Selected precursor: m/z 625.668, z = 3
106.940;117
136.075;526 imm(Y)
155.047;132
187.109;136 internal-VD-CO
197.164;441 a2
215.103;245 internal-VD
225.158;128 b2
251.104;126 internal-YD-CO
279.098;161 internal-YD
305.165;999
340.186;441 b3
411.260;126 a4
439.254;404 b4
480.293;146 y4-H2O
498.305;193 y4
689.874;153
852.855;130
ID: (+26.02)-VVDVVYDDYALVHTIK
Confidence: weak
Measured neutral mass: 1873.982 Da

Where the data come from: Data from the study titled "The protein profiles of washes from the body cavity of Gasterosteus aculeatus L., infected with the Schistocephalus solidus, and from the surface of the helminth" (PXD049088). Species listed for the study: Gasterosteus aculeatus and Schistocephalus solidus. Sample conditions: setting: wild-caught, freshwater lake. The proteins had been digested by trypsin. Acquisition instrument: Q Exactive HF-X.